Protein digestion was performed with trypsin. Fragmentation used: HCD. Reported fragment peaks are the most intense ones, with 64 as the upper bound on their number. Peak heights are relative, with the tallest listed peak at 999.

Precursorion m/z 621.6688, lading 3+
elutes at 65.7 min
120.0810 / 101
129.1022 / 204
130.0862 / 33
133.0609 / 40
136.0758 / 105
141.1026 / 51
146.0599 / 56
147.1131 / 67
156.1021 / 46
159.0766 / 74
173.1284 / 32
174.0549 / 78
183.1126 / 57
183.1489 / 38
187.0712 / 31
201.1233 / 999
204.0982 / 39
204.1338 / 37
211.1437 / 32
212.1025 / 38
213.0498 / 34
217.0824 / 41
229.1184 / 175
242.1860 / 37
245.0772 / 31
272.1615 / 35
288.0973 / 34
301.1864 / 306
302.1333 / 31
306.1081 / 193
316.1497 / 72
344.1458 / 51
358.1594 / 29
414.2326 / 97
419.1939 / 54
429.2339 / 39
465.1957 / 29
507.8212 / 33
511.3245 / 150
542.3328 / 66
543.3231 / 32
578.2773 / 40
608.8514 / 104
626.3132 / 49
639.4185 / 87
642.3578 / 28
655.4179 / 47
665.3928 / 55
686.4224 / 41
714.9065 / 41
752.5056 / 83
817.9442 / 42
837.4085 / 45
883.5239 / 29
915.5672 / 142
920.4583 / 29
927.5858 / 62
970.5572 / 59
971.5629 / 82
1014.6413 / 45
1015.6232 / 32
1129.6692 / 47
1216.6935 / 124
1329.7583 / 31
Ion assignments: 147.11: y1 +K, 204.13: y2 +G, 301.19: y3 +P, 511.32: y5 +PL, 639.42: y6 +K, 752.51: y7 +L, 915.57: y8 +Y, 1014.64: y9 +V, 507.82: y9^2+, 1129.67: y10 +D, 1216.69: y11 +S, 608.85: y11^2+, 665.39: y12^2+ +L, 817.94: y14^2+ +DW(kyn), 229.12: b2 +DI, 344.15: b3 +D, 129.10: y1-18, 130.09: y1-17, 201.12: a2, 316.15: a3, 183.15: int(PL-28), 211.14: int(PL), 242.19: int(LK), 302.13: int(SDV), 306.11: int(DW(kyn)), 419.19: int(IDW(kyn)), 465.20: int(SDVY), 136.08: imm(Y)
Proposed peptide: DIDW(kyn)LSDVYLKPLPGK
How sure: fairly confident
Next best: none
PTMs: oxidation to kynurenine on W4
Theoretical neutral mass: 1861.9826 Da
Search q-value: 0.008
Precursor neutral mass: 1861.985 Da
Order not fixed by the main ion series: D1-I2, P12-L13